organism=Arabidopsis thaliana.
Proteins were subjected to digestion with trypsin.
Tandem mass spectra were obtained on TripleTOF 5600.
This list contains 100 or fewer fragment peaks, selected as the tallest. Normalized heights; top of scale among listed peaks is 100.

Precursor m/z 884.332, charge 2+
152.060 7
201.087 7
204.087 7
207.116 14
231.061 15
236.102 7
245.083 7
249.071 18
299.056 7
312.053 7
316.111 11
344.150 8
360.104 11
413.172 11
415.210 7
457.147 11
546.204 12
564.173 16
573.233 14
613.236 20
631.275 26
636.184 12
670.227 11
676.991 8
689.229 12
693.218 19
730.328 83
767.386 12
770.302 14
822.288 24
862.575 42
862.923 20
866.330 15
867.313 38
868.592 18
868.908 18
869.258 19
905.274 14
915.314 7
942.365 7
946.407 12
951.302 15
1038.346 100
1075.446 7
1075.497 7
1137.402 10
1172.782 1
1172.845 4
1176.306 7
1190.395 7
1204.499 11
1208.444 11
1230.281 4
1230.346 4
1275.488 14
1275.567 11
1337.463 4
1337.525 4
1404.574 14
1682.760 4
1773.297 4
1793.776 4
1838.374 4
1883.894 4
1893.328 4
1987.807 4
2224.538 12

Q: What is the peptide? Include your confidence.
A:
1) SEVDEAVSEEEAEDDD (prob. 0.99)

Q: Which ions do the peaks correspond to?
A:
  201.087 internal-EA
  231.061 y2-H2O
  249.071 y2
  316.111 internal-DEA
  344.150 internal-EVD
  360.104 internal-EDD
  413.172 b4-H2O
  564.173 y5
  613.236 b6-H2O
  631.275 b6
  693.218 y6
  730.328 b7
  822.288 y7
  946.407 b9
  951.302 y8
  1038.346 y9
  1075.446 b10
  1137.402 y10
  1190.395 y11-H2O
  1204.499 b11
  1208.444 y11
  1275.488 b12
  1337.463 y12
  1404.574 b13

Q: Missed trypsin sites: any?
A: The peptide contains none.

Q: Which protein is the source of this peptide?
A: High mobility group B protein 4 (HMGB4, Q42344), residues 123 to 138; it is shared, with other genes numbering 2.